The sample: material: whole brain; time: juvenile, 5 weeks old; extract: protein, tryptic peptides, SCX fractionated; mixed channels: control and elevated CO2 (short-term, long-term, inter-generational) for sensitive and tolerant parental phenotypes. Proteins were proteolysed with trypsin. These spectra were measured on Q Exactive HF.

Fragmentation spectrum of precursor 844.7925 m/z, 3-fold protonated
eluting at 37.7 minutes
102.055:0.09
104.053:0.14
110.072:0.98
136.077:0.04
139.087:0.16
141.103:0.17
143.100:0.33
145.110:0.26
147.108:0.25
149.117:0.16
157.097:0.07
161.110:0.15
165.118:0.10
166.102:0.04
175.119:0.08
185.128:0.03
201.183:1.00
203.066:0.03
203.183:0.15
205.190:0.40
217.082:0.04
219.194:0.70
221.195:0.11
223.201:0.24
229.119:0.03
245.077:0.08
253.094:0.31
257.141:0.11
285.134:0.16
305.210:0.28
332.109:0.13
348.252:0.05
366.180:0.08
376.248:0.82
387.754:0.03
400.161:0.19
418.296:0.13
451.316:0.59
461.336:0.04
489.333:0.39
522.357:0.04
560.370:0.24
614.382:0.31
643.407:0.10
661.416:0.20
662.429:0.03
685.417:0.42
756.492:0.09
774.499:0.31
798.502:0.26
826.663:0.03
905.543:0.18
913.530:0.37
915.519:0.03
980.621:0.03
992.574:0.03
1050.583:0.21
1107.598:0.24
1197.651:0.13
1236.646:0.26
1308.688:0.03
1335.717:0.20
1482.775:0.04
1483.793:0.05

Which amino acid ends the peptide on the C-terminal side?
That is lysine (K).

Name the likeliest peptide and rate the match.
[iTRAQ8plex]-AIATLMSDEVFHDIAYK[iTRAQ8plex] 0.99

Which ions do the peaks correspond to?
102.055: Imm-E
104.053: Imm-M
110.072: Imm-H
136.077: Imm-Y
185.128: int IA
203.066: int SD
217.082: int DE-CO
229.119: int EV
245.077: int DE
253.094: int HD
257.141: int FH-CO
285.134: int FH
305.210: intact tag
332.109: int SDE
348.252: a1
376.248: b1
400.161: int FHD
451.316: y1
461.336: a2
489.333: b2
560.370: b3
614.382: y2
643.407: b4-H2O
661.416: b4
685.417: y3
756.492: b5-H2O
774.499: b5
798.502: y4
905.543: b6
913.530: y5
992.574: b7
1050.583: y6
1107.598: b8
1197.651: y7
1236.646: b9
1335.717: b10
1482.775: b11

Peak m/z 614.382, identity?
You are looking at y2 at m/z 614.382, which corresponds to the last 2 residues (YK), charge 1+.